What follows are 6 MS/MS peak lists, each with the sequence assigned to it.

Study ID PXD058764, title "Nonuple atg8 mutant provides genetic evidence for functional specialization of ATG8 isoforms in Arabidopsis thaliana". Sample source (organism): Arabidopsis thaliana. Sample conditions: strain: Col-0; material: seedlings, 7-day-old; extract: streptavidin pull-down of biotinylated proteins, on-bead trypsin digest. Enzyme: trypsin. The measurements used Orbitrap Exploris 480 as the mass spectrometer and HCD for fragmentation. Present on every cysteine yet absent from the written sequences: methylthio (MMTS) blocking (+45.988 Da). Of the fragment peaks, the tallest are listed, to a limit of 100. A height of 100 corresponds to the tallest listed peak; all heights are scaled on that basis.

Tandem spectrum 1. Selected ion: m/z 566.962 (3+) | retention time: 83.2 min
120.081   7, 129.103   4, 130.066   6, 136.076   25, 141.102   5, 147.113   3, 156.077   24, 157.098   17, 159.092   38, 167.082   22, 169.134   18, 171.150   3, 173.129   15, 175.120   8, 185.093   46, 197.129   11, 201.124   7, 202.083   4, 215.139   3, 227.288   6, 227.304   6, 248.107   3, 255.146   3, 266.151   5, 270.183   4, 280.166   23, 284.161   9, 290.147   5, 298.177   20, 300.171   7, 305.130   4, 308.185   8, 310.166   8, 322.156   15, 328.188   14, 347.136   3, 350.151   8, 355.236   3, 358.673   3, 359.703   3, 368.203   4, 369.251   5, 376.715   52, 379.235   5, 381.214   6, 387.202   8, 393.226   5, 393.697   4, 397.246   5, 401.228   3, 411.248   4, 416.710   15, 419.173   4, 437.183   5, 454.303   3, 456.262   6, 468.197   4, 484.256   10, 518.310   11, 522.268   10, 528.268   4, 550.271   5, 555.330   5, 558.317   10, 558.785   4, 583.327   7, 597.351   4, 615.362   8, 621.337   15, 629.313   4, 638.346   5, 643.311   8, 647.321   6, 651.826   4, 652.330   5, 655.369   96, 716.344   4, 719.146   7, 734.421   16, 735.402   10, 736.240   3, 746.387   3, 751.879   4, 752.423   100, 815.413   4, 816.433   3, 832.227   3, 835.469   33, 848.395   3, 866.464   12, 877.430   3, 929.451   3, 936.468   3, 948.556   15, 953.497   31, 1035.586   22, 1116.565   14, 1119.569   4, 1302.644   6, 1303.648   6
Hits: {"VPSIWYSNPPFRVH": "99%"}
Peak annotations: 120.081 immonium F, 136.076 immonium Y, 156.077 y1, 157.098 int. PS-CO, 159.092 immonium W, 167.082 int. PS-H2O, 169.134 a2, 173.129 int. SI-CO, 185.093 int. PS, 197.129 b2, 201.124 int. SI, 202.083 int. SN, 255.146 y2, 266.151 b3-H2O, 280.166 int. PSI-H2O, 284.161 b3, 298.177 int. PSI, 300.171 int. IW, 322.156 int. WY-CO, 328.188 y5²⁺, 350.151 int. WY, 368.203 y6-NH3²⁺, 369.251 a4, 376.715 y6²⁺, 379.235 b4-H2O, 387.202 int. SIW, 397.246 b4, 401.228 int. PFR, 411.248 y3, 419.173 int. WYS-H2O, 437.183 int. WYS, 484.256 int. PSIW, 550.271 y9-NH3²⁺, 555.330 a5, 558.317 y4, 558.785 y9²⁺, 583.327 b5, 597.351 int. PPFRV, 638.346 y5-NH3, 643.311 y10-NH3²⁺, 647.321 int. PSIWY, 651.826 y10²⁺, 652.330 y10²⁺+i, 655.369 y5, 735.402 y6-NH3, 746.387 b6, 751.879 y12²⁺, 752.423 y6, 815.413 b7-H2O, 866.464 y7, 929.451 b8-H2O, 936.468 y8-NH3, 953.497 y8, 1116.565 y9, 1302.644 y10, 1303.648 y10+i

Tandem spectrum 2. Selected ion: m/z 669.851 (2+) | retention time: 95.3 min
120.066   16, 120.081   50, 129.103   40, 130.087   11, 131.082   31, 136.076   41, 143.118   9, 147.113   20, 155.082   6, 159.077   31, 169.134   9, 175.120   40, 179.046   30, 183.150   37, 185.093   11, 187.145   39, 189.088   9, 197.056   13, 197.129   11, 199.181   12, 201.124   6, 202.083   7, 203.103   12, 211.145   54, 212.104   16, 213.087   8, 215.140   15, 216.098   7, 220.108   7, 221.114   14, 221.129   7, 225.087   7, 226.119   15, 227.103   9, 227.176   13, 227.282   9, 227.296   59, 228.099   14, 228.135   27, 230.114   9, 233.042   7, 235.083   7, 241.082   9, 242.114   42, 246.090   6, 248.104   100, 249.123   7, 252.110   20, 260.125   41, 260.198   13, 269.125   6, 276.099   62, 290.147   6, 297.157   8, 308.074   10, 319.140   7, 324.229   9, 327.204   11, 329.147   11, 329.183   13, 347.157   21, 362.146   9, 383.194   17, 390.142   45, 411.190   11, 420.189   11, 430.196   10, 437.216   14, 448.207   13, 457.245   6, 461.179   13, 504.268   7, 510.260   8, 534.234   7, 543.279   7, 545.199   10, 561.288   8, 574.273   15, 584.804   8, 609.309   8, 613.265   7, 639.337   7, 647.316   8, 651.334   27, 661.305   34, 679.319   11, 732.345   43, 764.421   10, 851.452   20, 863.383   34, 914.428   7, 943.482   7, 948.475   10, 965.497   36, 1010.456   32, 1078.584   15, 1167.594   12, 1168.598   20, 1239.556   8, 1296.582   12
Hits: {"SATINSIFDELK at M+1": "99%"}
Peak annotations: 120.081 immonium F, 129.103 y1-H2O, 130.087 y1-NH3, 131.082 a2, 147.113 y1, 159.077 b2, 242.114 b3-H2O, 260.125 b3, 260.198 y2, 329.183 int. TIN, 504.268 y4, 651.334 y5, 764.421 y6, 851.452 y7, 948.475 y8-NH3, 965.497 y8, 1078.584 y9

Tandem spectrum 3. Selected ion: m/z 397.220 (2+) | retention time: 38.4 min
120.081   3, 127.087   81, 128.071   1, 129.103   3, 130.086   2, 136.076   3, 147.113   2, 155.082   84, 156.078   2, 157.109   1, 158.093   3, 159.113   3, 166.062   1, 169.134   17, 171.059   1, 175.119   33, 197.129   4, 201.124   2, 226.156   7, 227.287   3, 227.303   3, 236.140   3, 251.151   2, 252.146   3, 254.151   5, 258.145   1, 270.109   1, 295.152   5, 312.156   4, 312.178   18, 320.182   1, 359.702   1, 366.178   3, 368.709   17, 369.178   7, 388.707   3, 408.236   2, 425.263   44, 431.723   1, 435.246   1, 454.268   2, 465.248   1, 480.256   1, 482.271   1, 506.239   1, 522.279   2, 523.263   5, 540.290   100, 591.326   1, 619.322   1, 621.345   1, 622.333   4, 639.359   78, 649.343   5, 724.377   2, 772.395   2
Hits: {"GPVDIHR": "99%"}
Peak annotations: 127.087 a2, 155.082 b2, 157.109 y1-H2O, 158.093 y1-NH3, 169.134 int. PV-CO, 175.119 y1, 197.129 int. PV, 226.156 a3, 236.140 b3-H2O, 251.151 int. IH, 254.151 b3, 295.152 y2-NH3, 312.156 int. PVD, 312.178 y2, 320.182 y5²⁺, 359.702 y6-H2O²⁺, 366.178 int. DIH, 368.709 y6²⁺, 369.178 b4, 388.707 prec-NH3²⁺, 408.236 y3-NH3, 425.263 y3, 465.248 int. VDIH, 522.279 y4-H2O, 523.263 y4-NH3, 540.290 y4, 591.326 a6, 619.322 b6, 621.345 y5-H2O, 622.333 y5-NH3, 639.359 y5

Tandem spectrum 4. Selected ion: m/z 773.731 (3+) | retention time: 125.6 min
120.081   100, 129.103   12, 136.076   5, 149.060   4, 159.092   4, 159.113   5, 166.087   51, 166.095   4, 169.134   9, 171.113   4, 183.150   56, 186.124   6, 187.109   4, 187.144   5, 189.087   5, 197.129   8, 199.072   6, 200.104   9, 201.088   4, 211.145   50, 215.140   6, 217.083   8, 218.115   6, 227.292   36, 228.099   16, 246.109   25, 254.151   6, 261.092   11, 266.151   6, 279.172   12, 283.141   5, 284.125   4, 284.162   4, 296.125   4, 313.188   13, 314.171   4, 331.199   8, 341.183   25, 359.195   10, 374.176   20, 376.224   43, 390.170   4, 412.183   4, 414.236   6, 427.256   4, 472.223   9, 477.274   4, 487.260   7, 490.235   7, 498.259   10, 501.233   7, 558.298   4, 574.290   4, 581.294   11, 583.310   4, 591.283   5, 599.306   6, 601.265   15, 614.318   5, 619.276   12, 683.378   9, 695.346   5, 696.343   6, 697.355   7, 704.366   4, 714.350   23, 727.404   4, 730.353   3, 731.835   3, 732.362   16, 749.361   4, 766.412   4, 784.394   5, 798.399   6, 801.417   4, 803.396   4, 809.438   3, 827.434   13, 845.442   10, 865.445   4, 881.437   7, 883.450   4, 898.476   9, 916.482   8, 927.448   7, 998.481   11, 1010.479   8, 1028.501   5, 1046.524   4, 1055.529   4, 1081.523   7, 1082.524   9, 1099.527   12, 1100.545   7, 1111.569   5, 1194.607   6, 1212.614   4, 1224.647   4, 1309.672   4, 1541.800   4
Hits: {"SGTIMELLAEDGKPVSVDTPLF": "99%"}
Peak annotations: 120.081 immonium F, 159.113 int. VS-CO, 166.087 y1, 169.134 int. PV-CO, 183.150 int. PL-CO, 186.124 int. GK, 187.109 int. VS, 187.144 int. TI-CO, 189.087 int. DT-CO, 197.129 int. PV, 199.072 int. DT-H2O, 201.088 int. AE, 211.145 int. PL, 215.140 int. TI, 217.083 int. DT, 218.115 a3, 228.099 b3-H2O, 246.109 b3, 261.092 int. ME, 266.151 int. PVS-H2O, 279.172 y2, 284.162 int. PVS, 314.171 int. LAE, 331.199 a4, 341.183 b4-H2O, 359.195 b4, 374.176 int. IME, 376.224 y3, 427.256 int. ELLA, 472.223 b5-H2O, 477.274 y4, 487.260 int. IMEL, 490.235 b5, 498.259 int. PVSVD, 574.290 y5-H2O, 591.283 a6, 599.306 int. PVSVDT, 601.265 b6-H2O, 619.276 b6, 704.366 a7, 714.350 b7-H2O, 732.362 b7, 827.434 b8-H2O, 845.442 b8, 898.476 b9-H2O, 916.482 b9, 1541.800 b15

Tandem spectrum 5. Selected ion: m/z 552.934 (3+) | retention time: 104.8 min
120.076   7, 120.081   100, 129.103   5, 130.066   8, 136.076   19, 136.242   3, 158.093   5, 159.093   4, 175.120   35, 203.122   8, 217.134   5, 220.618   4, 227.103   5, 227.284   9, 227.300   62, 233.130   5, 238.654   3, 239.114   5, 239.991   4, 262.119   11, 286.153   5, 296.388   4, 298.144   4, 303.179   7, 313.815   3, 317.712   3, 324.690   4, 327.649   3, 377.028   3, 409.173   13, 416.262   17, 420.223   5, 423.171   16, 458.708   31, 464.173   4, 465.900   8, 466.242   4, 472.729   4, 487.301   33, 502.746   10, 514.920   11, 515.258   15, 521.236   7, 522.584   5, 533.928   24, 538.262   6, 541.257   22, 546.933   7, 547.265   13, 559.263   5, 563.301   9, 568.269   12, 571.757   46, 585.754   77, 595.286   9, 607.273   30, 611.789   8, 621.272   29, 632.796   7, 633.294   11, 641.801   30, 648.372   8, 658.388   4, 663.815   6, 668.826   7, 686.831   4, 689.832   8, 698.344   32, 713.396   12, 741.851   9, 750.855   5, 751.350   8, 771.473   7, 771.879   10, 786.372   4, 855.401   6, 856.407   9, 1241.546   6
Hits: {"GGFLFMPGVPEAIQR with a calcium ion in place of two protons (+37.947 Da); the site is not settled": "90%"}
Species: Arabidopsis thaliana
Peak annotations: 120.081 immonium F, 158.093 y1-NH3, 175.120 y1, 262.119 b3, 286.153 y2-NH3, 303.179 y2, 327.649 y5²⁺, 416.262 y3, 465.900 y12³⁺, 487.301 y4, 502.746 y9²⁺, 514.920 y13³⁺, 515.258 y13³⁺+i, 533.928 y14³⁺, 546.933 prec-H2O³⁺, 547.265 prec-NH3³⁺, 559.263 y10-H2O²⁺, 568.269 y10²⁺, 632.796 y11-H2O²⁺, 633.294 y11-NH3²⁺, 641.801 y11²⁺, 689.832 y12-NH3²⁺, 698.344 y12²⁺, 751.350 y6, 771.879 y13²⁺, 1241.546 b12

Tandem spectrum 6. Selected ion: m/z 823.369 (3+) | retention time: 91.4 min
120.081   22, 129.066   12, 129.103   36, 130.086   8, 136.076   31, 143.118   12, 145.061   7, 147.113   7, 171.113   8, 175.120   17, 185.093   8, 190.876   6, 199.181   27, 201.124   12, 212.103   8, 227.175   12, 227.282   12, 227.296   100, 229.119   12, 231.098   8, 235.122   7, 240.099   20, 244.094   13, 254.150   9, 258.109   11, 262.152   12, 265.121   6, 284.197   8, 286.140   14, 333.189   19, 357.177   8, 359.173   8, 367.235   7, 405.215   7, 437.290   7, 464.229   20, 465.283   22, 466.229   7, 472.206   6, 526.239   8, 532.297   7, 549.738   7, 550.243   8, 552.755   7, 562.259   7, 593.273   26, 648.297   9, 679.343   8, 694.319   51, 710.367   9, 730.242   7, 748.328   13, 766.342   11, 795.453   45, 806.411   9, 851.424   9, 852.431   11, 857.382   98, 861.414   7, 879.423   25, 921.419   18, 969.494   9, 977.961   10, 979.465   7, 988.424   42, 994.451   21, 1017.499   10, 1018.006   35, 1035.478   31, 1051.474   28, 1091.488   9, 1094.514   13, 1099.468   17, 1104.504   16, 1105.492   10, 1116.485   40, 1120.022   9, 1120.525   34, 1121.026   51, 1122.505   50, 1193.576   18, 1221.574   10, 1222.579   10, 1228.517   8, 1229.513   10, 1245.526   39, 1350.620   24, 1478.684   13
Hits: {"EYRDTTLN(+0.98)GGVEQM(+15.99)YTEMASR": "85%"}
Peak annotations: 136.076 immonium Y, 175.120 y1, 262.152 y2, 265.121 a2, 286.140 int. LN(+0.98)G, 333.189 y3, 357.177 int. VEQ, 464.229 y4, 526.239 b9²⁺, 593.273 y5, 694.319 y6, 748.328 b6-H2O, 766.342 b6, 851.424 a7, 857.382 y7, 861.414 b7-H2O, 879.423 b7, 994.451 b8, 1051.474 b9